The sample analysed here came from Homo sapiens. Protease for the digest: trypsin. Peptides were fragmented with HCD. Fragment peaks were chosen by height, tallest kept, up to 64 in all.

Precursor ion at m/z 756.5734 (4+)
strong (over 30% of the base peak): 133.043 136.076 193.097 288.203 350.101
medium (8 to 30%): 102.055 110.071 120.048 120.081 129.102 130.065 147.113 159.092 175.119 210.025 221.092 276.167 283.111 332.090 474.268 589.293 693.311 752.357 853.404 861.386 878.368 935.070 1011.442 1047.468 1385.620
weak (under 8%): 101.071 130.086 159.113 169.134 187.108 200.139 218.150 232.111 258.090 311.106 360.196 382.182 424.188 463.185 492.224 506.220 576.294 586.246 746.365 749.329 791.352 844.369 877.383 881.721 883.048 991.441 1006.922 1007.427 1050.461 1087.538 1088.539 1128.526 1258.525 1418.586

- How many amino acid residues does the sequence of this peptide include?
  24 amino acid residues.

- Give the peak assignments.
  175.119	y1+ +R
288.203	y2+ +L
474.268	y4+ +AD
589.293	y5+ +D
752.357	y6+ +Y
853.404	y7+ +T
1128.526	y9+ +FQ
1385.620	y11+ +PC(+57.02)
693.311	y11++
877.383	y14++ +AC(+57.02)H
1006.922	y16++ +C(+57.02)V
791.352	y19+++ +YPV
881.721	y21+++ +N(+0.98)R
935.070	y22+++ +C(+57.02)
221.092	b2+ +GY
1011.442	b8+
506.220	b8++
193.097	a2+
258.090	internal-PC(+57.02)
101.071	imm Q
110.071	imm H
120.081	imm F
133.043	imm C(cam)
136.076	imm Y
1007.427	y16++ M+1

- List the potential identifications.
  GYC(+57.02)N(+0.98)RYPVC(+57.02)VAC(+57.02)HPC(+57.02)FQTYDADLR
Confidence: confident
Other candidates: none found

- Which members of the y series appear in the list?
  y1, y2, y4, y5, y6, y7, y9, y11, y14, y16, y19, y21 and y22.

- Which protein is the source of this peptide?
  Laminin subunit beta-3 (LAMB3, Q13751), residues 570 to 593.

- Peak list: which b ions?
  b2 and b8.

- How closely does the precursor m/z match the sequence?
  Taking 756.5727 as the calculated m/z, the error equals +0.9 ppm.